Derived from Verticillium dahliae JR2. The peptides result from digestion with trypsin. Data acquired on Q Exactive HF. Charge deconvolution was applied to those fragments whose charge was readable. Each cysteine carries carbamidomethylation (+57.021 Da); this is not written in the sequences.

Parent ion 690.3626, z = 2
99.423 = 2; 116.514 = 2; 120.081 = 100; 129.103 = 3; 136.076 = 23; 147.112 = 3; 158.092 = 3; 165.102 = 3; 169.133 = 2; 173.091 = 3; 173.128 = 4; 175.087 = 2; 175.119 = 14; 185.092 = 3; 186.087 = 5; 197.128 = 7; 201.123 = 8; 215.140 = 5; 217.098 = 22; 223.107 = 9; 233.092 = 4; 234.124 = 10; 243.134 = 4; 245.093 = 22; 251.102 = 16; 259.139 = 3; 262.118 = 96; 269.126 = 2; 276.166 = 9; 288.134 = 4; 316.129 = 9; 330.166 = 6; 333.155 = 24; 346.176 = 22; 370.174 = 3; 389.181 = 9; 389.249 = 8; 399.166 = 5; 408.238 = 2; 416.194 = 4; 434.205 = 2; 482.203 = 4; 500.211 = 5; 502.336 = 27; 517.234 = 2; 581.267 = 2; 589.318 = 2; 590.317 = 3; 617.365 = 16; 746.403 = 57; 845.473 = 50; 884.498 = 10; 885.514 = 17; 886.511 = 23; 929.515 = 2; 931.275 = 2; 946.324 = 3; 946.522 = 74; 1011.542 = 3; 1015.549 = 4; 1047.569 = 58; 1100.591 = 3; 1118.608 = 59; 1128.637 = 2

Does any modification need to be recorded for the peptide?
Nope.

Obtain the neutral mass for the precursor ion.
Multiplying (m/z − 1.00728) by 2 gives a neutral mass of 1378.711 Da.

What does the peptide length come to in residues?
A total of 12 residues.

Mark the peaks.
y1 175.119, y2 276.166, y3 389.249, y4 502.336, y5 617.365, y6 746.403, y7 845.473, y8 946.522, y9 1047.569, y10 1118.608, b2 262.118, b3 333.155, b4 434.205, y1-NH3 158.092, y2-NH3 259.139, y10-H2O 1100.591, b2-NH3 245.093, b3-NH3 316.129, b4-H2O 416.194, b5-H2O 517.234, a2 234.124, int. AT 173.091, int. TV-CO 173.128, int. NA 186.087, int. IT-H2O 197.128, int. TV 201.123, int. IT 215.140, int. TVE 330.166, imm. F 120.081

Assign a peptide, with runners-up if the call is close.
- FNATTVEDLITR, 99%